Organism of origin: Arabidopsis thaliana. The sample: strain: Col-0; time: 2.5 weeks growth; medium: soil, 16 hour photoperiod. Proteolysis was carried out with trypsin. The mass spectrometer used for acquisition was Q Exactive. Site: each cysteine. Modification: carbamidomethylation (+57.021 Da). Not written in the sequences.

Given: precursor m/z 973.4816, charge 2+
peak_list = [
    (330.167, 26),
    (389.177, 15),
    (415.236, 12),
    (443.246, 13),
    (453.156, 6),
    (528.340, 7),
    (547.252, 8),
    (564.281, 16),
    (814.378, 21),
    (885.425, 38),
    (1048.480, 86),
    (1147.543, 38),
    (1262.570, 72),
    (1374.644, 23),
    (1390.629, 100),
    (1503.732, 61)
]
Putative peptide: LTDLLQDVYASYPEYR
P(correct): 99%
Modified residues: none; Elemental formula: C89H132N20O29; Matched intensity: 89%; Backbone bonds with an ion: 9 of 15; Residues the ladder does not order: L1-D3, S11-Y12, P13-R16
Peak labels: 330.17 is b3 | 443.25 is b4 | 547.25 is y4-NH3 | 564.28 is y4 | 814.38 is y6 | 885.43 is y7 | 1048.48 is y8 | 1147.54 is y9 | 1262.57 is y10 | 1390.63 is y11 | 1503.73 is y12